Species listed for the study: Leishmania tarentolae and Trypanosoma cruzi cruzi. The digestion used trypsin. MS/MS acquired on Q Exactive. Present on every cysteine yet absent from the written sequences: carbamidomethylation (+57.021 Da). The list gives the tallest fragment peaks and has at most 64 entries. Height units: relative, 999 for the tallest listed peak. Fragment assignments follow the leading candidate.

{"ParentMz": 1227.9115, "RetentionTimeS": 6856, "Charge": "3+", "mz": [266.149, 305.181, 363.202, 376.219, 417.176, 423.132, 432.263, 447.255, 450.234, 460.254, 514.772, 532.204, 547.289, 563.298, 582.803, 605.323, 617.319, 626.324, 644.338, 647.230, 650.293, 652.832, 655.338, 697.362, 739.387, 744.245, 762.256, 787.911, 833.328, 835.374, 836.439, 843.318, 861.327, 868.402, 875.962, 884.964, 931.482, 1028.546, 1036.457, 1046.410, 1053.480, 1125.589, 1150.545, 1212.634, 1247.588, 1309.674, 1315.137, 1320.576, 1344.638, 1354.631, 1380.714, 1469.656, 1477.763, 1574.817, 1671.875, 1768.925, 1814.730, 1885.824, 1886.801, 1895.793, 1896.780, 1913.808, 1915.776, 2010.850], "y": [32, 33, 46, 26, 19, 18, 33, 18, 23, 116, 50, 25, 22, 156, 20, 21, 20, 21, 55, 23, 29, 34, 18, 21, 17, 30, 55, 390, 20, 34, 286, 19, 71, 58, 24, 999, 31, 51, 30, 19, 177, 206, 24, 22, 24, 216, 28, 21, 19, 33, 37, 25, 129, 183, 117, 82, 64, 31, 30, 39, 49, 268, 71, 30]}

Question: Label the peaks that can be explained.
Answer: 266.149 is int. PPA; 305.181 is y3; 363.202 is int. PPPA; 376.219 is y4; 417.176 is int. PGFN[Deamidated]; 423.132 is int. CDF; 447.255 is y5; 450.234 is int. PPAPS; 460.254 is int. PPPPA; 514.772 is y12²⁺; 532.204 is int. PGFN[Deamidated]D; 547.289 is int. PPPAPS; 563.298 is y13²⁺; 605.323 is y7; 647.230 is int. PGFN[Deamidated]DD; 655.338 is y15²⁺; 739.387 is y17²⁺; 787.911 is y18²⁺; 836.439 is y19²⁺; 868.402 is b7; 875.962 is y20-H2O²⁺; 884.964 is y20²⁺; 931.482 is y11; 1028.546 is y12; 1036.457 is b9-NH3; 1053.480 is b9; 1125.589 is y13; 1150.545 is b10; 1212.634 is y14; 1309.674 is y15; 1315.137 is y28²⁺; 1354.631 is b12; 1380.714 is y16; 1469.656 is b13; 1477.763 is y17; 1574.817 is y18; 1671.875 is y19; 1768.925 is y20; 1814.730 is b16; 1895.793 is b17-H2O; 1896.780 is b17-NH3; 1913.808 is b17; 2010.850 is b18

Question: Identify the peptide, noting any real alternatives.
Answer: {"FAKCDFVGQPGFN[Deamidated]DDDVPPPPAPSPPPSAASAAASAK": "very strong"}